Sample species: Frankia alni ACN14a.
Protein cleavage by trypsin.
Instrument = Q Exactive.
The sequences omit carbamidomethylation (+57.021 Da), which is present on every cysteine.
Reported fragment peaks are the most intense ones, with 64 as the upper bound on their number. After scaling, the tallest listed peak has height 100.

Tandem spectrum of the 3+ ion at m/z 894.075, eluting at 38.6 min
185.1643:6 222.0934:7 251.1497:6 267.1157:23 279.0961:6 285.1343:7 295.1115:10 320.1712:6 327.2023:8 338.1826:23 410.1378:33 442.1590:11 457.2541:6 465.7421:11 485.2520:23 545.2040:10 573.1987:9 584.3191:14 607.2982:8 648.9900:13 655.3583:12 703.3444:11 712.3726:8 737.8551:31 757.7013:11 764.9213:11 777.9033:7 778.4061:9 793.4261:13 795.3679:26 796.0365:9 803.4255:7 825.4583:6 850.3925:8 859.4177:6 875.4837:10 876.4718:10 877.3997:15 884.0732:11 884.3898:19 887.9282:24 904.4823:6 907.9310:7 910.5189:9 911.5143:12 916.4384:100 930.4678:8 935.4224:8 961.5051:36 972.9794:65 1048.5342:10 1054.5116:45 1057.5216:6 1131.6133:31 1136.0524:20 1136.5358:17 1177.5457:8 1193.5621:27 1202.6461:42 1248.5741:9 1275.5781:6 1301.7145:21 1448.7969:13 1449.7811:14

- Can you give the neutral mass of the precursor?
  2679.203 Da, found by subtracting 1.00728 from the m/z and multiplying the difference by 3.

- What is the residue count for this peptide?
  Its length is 23 residues.

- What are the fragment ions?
  y8 = 930.4678 | y8(2+) = 465.7421 | y11(2+) +PAD = 607.2982 | y13(2+) +NF = 737.8551 | y14(2+) +D = 795.3679 | y15(2+) +K = 859.4177 | y16(2+) +G = 887.9282 | y17(2+) +G = 916.4384 | y18(2+) +L = 972.9794 | y19(2+) +Y = 1054.5116 | y20(2+) +Y = 1136.0524 | y20(3+) = 757.7013 | y21(2+) +D = 1193.5621 | y21(3+) = 796.0365 | y22(3+) +Y = 850.3925 | b2 +MY = 295.1115 | b3 +D = 410.1378 | b4 +Y = 573.1987 | y4-18 = 485.2520 | y17-17(2+) = 907.9310 | a2 = 267.1157 | a4 = 545.2040 | internal YD = 279.0961 | internal YDY = 442.1590

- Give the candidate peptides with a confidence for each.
  MYDYYLGGKDNFPADREAAEQAR [99%]